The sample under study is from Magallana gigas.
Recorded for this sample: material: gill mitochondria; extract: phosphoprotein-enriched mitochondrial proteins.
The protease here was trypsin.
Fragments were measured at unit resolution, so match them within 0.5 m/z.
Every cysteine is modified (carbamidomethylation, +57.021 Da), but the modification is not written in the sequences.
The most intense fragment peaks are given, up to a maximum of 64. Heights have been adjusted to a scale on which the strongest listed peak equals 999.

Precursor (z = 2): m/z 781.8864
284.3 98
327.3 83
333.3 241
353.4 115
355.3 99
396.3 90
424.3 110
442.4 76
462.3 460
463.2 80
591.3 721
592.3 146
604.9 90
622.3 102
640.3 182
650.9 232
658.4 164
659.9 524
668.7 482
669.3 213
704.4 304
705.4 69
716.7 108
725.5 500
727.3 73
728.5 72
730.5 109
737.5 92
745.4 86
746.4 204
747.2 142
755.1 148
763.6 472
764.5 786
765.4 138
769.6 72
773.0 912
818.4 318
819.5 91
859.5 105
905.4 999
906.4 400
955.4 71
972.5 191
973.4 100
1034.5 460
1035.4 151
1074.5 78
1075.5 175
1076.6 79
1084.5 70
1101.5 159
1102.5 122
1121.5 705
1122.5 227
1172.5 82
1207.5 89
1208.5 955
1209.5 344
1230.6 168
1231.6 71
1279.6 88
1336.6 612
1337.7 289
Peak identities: 333.3 y_3 +TGR | 462.3 y_4 +E | 591.3 y_5 +E | 704.4 y_6 +L | 818.4 y_7 +N | 905.4 y_8 +S | 1034.5 y_9 +Q[Deamidated] | 1121.5 y_10 +S | 1208.5 y_11 +S | 604.9 y_11++ | 1279.6 y_12 +A | 1336.6 y_13 +G | 668.7 y_13++ | 725.5 y_14++ +L | 355.3 b_4 | 442.4 b_5 +S | 658.4 b_7 +SQ[Deamidated] | 745.4 b_8 +S | 859.5 b_9 +N | 972.5 b_10 +L | 1101.5 b_11 +E | 1230.6 b_12 +E | 424.3 b_5-H2O | 727.3 b_8-H2O | 955.4 b_10-NH3 | 1084.5 b_11-NH3 | 327.3 a_4 | 640.3 b_7-H2O or y_12++ | 773.0 parent-H2O++ | 463.2 y_4 isotope | 592.3 y_5 isotope | 705.4 y_6 isotope | 819.5 y_7 isotope | 906.4 y_8 isotope | 973.4 b_10 isotope | 1035.4 y_9 isotope | 1102.5 b_11 isotope | 1122.5 y_10 isotope | 1209.5 y_11 isotope | 1231.6 b_12 isotope | 1337.7 y_13 isotope
Candidate: ILGASSQ[Deamidated]SNLEETGR (99%)
PTMs: deamidation on Q7 | Elemental formula: C63H107N19O27 | Calculated mass: 1561.7584 Da | Mass error: -0.1 ppm | Cleavages seen: 12 of 14 | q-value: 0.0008 | Measured neutral mass: 1561.758 Da | Order not fixed by the main ion series: T13-R15